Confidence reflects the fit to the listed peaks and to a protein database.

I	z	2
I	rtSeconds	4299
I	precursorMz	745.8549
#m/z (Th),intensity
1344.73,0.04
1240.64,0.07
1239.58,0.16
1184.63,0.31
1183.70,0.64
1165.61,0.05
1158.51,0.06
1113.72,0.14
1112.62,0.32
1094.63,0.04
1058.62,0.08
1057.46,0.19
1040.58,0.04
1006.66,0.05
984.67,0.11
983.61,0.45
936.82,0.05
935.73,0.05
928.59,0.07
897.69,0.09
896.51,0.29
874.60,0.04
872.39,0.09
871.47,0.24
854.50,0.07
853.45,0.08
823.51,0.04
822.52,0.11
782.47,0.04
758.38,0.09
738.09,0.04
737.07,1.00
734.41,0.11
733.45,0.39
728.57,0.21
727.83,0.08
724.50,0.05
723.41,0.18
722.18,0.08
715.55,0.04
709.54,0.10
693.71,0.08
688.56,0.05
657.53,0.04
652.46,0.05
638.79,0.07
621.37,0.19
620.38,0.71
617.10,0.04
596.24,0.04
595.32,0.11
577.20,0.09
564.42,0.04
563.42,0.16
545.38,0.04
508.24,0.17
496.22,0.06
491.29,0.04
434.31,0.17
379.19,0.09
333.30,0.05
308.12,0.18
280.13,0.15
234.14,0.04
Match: (cam)-SYAESYLGETVSK (prob. 55%)
Ion assignments:
234.14 → y2
333.30 → y3
434.31 → y4
563.42 → y5
620.38 → y6
733.45 → y7
896.51 → y8
983.61 → y9
1112.62 → y10
1183.70 → y11
308.12 → b2
379.19 → b3
508.24 → b4
595.32 → b5
758.38 → b6
871.47 → b7
928.59 → b8
1057.46 → b9
1158.51 → b10
1344.73 → b12
545.38 → y5-H2O
715.55 → y7-H2O
1094.63 → y10-H2O
1165.61 → y11-H2O
577.20 → b5-H2O
853.45 → b7-H2O
1239.58 → b11-H2O
280.13 → a2
737.07 → precursor-H2O++
564.42 → y5 M+1
596.24 → b5 M+1
621.37 → y6 M+1
734.41 → y7 M+1
872.39 → b7 M+1
897.69 → y8 M+1
984.67 → y9 M+1
1058.62 → b9 M+1
1113.72 → y10 M+1
1184.63 → y11 M+1
1240.64 → b11-H2O M+1

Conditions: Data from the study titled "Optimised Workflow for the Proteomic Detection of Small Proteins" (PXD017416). Species: Bacillus subtilis subsp. subtilis str. 168. The sample: strain: 168 trp+; material: cells; extract: trypsin digest; method: LTQ Orbitrap Elite, CID. Peptides were generated by digestion with trypsin. The method of fragmentation was CID. Fragment masses are of low resolution, good to about 0.5 m/z.